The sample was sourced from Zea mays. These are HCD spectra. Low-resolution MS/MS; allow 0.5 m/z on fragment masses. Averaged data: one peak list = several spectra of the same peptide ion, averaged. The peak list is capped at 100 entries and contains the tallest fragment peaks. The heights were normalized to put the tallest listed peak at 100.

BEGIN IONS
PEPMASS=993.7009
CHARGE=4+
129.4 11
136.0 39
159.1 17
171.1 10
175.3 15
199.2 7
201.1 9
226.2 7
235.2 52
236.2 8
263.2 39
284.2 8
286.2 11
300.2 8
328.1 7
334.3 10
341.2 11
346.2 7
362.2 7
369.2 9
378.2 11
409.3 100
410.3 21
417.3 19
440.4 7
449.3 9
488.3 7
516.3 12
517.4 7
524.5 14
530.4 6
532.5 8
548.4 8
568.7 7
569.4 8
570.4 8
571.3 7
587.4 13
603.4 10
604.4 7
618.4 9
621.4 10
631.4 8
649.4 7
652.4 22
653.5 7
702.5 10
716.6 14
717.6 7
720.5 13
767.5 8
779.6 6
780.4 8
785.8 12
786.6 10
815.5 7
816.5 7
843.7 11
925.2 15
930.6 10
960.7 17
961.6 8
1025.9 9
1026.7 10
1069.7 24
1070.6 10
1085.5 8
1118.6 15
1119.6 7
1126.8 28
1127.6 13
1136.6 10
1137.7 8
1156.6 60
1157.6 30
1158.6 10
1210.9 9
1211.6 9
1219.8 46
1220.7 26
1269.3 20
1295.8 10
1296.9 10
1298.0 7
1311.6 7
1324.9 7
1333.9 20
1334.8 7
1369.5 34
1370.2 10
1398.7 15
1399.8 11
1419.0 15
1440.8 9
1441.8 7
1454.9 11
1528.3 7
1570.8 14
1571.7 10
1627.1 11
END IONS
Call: VYVDATAPTFAVAEVWNSMAYDGDNKPEYDQDPHR (confidence 99%)
Modifications: none | Theoretical neutral mass: 3970.7744 Da | Cleavages seen: 24 of 34
Peak labels:
- imm(Y), 136.0
- imm(W), 159.1
- y1, 175.3
- a2, 235.2
- b2, 263.2
- a3, 334.3
- b3, 362.2
- y3, 409.3
- y3 13C, 410.3
- a4, 449.3
- b5, 548.4
- a6, 621.4
- b6-H2O, 631.4
- b6, 649.4
- y5, 652.4
- y5 13C, 653.5
- b7, 720.5
- y6, 767.5
- y14(2+), 843.7
- y15(2+), 925.2
- y7, 930.6
- y16(2+), 960.7
- y17(2+), 1025.9
- y18(2+), 1069.7
- b11-H2O, 1118.6
- b11-H2O 13C, 1119.6
- y19(2+), 1126.8
- b11, 1136.6
- b11 13C, 1137.7
- y9, 1156.6
- y9 13C, 1157.6
- y20(2+), 1219.8
- y21(2+), 1269.3
- y22(2+), 1333.9
- y23(2+), 1369.5
- y11, 1398.7
- y11 13C, 1399.8
- y24(2+), 1419.0
- y13, 1570.8
- y13 13C, 1571.7
- y28(2+), 1627.1